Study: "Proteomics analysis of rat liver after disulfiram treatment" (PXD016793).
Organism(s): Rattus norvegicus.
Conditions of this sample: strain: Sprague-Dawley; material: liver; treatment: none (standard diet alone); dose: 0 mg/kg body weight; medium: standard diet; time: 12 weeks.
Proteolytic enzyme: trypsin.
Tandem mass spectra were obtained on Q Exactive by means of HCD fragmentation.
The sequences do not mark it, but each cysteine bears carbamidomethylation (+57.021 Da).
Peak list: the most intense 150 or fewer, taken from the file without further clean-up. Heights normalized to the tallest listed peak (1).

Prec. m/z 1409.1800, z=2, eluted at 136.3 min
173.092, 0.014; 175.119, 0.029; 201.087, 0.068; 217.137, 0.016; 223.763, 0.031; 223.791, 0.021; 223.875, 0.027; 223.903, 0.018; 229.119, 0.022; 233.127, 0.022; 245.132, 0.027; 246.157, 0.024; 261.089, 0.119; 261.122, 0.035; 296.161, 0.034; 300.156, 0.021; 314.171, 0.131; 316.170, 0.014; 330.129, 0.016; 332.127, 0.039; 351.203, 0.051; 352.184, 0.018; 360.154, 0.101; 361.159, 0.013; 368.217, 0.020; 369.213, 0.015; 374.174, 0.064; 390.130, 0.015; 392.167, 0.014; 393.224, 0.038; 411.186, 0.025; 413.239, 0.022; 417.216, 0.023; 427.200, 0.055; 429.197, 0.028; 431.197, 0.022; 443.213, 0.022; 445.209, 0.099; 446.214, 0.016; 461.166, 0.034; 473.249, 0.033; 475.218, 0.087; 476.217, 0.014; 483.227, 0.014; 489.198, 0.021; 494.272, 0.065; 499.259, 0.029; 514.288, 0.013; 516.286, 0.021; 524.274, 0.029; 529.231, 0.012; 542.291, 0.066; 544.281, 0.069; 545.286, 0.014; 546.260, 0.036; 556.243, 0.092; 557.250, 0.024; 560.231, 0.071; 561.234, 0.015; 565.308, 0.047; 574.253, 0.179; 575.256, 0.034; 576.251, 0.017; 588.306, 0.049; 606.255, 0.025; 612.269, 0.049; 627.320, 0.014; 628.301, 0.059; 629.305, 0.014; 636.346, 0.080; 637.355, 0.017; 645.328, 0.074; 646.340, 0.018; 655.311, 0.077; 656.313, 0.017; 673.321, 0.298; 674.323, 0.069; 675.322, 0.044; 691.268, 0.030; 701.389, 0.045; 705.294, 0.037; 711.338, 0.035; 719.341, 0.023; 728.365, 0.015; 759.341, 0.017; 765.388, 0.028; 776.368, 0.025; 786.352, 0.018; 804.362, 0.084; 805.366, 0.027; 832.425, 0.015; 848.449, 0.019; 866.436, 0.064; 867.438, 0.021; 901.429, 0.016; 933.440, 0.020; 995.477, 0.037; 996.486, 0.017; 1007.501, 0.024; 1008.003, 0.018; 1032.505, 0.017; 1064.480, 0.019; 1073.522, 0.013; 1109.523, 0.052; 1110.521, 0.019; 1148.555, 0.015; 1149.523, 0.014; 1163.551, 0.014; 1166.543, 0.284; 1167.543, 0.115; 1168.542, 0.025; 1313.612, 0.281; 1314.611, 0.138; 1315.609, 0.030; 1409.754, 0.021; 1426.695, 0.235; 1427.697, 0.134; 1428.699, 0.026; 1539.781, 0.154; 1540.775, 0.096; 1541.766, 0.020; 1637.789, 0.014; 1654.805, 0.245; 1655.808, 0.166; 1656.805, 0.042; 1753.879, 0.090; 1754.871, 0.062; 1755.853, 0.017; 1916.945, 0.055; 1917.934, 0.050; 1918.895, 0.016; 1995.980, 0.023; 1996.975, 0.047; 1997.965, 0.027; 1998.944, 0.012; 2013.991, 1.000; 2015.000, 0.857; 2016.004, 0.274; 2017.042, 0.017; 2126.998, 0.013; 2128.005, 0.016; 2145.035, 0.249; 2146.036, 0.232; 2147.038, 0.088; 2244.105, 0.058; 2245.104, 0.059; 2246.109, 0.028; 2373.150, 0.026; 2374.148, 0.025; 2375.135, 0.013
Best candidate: EALMEVMPYVDILFGNETEAATFAR, probability 99%
Formula: C126H193N29O40S2 | Precursor mass error: +1.9 ppm | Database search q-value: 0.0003 | Protein's organism: Rattus norvegicus | Order taken from the database: E1-A2
Peaks accounted for: y18 (2013.991); y18 isotope (2015.000); b6 (673.321); y11 (1166.543); y12 (1313.612); y18 2nd isotope (2016.004); y19 (2145.035); y15 (1654.805); y13 (1426.695); y19 isotope (2146.036); b5 (574.253); y15 isotope (1655.808); y14 (1539.781); y12 isotope (1314.611); y13 isotope (1427.697); b3 (314.171); ME internal (261.089); y11 isotope (1167.543); b4 (445.209); y14 isotope (1540.775); b5-18 (556.243); y16 (1753.879); y19 2nd isotope (2147.038); PYVD internal (475.218); b7 (804.362); y6 (636.346); b6-18 (655.311); a6 (645.328); b6 isotope (674.323); b2 (201.087); y4 (494.272); y8 (866.436); LME internal (374.174); y16 isotope (1754.871); y20 isotope (2245.104); y20 (2244.105); b4-18 (427.200); y17 (1916.945); y10 (1109.523); y17 isotope (1917.934); PYVDI internal (588.306); y5 (565.308); y18-17 (1996.975); PYVDIL internal (701.389); b6 2nd isotope (675.322); y15 2nd isotope (1656.805); y3 (393.224); y9 (995.477); a5 (546.260); PY internal (261.122); b5 isotope (575.256); b3-18 (296.161); y12 2nd isotope (1315.609); y1 (175.119); y20 2nd isotope (2246.109); y7 (765.388); LM internal (245.132); y18-17 isotope (1997.965); b7 isotope (805.366); y13 2nd isotope (1428.699); y21 (2373.150); y21 isotope (2374.148); y11 2nd isotope (1168.542); a7 (776.368); y18^2+ (1007.501); y2 (246.157); b5-18 isotope (557.250); a4 (417.216); y18-18 (1995.980); PY-28 internal (233.127); EV internal (229.119); y8 isotope (867.438); y14 2nd isotope (1541.766); y10 isotope (1110.521); b9 (1064.480); b7-18 (786.352); y18^2+ isotope (1008.003); b6-18 isotope (656.313); y6 isotope (637.355); y9 isotope (996.486); LM-28 internal (217.137); b4 isotope (446.214); ALM internal (316.170); y11-17 (1149.523); MPY internal (392.167); a2 (173.092); y15-17 (1637.789); b10 (1163.551); y21 2nd isotope (2375.135)